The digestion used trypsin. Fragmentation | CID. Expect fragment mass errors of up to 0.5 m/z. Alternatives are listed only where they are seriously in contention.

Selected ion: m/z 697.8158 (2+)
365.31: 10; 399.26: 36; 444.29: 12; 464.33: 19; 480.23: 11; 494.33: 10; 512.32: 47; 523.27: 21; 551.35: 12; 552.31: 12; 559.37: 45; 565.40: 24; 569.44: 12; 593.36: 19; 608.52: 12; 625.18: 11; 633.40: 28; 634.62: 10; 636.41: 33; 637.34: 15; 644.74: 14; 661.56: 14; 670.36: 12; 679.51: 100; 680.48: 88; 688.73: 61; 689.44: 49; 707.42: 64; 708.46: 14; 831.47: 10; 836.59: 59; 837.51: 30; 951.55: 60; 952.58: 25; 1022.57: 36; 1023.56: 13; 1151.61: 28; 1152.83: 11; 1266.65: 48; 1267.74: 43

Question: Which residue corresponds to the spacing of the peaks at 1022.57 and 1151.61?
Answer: The match is glutamate (E): gap 129.04, residue mass 129.04.

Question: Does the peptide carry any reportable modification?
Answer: Nope.

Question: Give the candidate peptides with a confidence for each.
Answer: KDEADEAATSAMR [confident]

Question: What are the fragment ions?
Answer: 444.29 b4, 464.33 y4, 559.37 b5, 565.40 y5, 636.41 y6, 637.34 y6 13C, 670.36 b6-H2O, 688.73 precursor-H2O 2+, 707.42 y7, 708.46 y7 13C, 836.59 y8, 837.51 y8 13C, 951.55 y9, 952.58 y9 13C, 1022.57 y10, 1023.56 y10 13C, 1151.61 y11, 1266.65 y12, 1267.74 y12 13C

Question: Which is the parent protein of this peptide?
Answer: Fructose-1,6-bisphosphatase class 2 (glpX, Q03224), residues 29 to 41.

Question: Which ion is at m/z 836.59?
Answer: m/z 836.59 corresponds to y8, i.e. the last 8 residues (EAATSAMR), charge 1+.

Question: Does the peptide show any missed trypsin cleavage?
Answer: missed=1; after K1.

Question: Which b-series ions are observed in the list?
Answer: b4 and b5.